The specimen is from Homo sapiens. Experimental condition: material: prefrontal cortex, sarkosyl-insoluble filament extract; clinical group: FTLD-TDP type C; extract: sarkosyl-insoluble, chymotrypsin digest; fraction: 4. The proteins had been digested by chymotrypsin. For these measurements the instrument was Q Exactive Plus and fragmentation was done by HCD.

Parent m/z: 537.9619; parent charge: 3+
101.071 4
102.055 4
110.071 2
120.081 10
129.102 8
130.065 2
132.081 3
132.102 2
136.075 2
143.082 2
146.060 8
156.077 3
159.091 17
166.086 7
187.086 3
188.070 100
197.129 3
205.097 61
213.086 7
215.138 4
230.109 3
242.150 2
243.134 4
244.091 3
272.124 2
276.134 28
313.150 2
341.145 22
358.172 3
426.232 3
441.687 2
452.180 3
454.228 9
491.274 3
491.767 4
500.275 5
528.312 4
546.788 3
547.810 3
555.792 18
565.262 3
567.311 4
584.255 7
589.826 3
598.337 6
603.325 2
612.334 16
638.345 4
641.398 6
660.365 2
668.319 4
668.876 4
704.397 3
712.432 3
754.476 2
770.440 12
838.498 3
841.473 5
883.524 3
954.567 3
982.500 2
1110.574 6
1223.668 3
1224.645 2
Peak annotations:
- 205.097: y1
- 276.134: y2
- 341.145: PDQ internal
- 555.792: b10++
- 159.091: imm(W)
- 612.334: b11++
- 770.440: b7
- 454.228: PDQL internal
- 129.102: b2++
- 213.086: PD internal
- 641.398: b6
- 1110.574: b10
- 102.055: imm(E)
- 668.876: b12++
- 243.134: EL internal
- 567.311: PDQLL internal
- 215.138: EL-CO internal
- 101.071: imm(Q)
- 491.767: b9++
- 528.312: b5
- 638.345: PDQLLA internal
- 1223.668: b11
- 704.397: b13++
- 187.086: y1-H2O
- 546.788: b10-H2O++
- 244.091: DQ internal
- 272.124: AAE internal
- 603.325: b11-H2O++
- 242.150: QL internal
- 143.082: AA internal
- 660.365: b12-NH3++
Candidate: KKAAELEPDQLLAW
Probability correct: 99%
Mods: none
Molecular formula: C74H118N18O22
Mass error: -1.8 ppm
Bonds covered: 9 of 13
Source protein: Superkiller complex protein 3 (SKIC3, Q6PGP7)
Protein's organism: Homo sapiens
Precursor neutral mass: 1610.864 Da
Order taken from the database: A3-E5, P8-D9